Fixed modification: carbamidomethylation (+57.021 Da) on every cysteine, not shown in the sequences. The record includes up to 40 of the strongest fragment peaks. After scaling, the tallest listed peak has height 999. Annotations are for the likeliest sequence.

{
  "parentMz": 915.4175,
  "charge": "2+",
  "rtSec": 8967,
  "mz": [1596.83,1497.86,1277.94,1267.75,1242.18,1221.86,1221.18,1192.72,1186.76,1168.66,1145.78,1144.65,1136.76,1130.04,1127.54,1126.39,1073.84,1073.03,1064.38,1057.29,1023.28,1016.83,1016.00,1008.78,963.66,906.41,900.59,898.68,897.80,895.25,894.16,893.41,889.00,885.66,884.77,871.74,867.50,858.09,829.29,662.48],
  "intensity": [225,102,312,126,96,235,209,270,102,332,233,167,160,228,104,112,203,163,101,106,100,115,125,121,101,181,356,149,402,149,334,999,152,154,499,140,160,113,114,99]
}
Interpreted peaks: y9 (1168.66), b13 (1596.83), precursor-H2O(2+) (906.41), y7 (867.50), y10 (1267.75), b9 (1126.39), b12 (1497.86), b8 (963.66), b6 (662.48)
Candidate sequences:
1. (carb)-TSAEMVDWYEELVSK: doubtful
Neutral mass: 1828.820 Da

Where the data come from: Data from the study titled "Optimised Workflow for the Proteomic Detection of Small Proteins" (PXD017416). Organism of origin: Bacillus subtilis subsp. subtilis str. 168. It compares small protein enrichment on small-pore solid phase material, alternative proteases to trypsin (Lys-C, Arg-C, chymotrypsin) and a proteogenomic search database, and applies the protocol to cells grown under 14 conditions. Experimental condition: strain: 168 trp+; material: cells; extract: Lys-C digest; method: LTQ Orbitrap Elite, CID. Proteolysis: trypsin. The experiment used CID for fragmentation. MS2 resolution: low (0.5 m/z tolerance).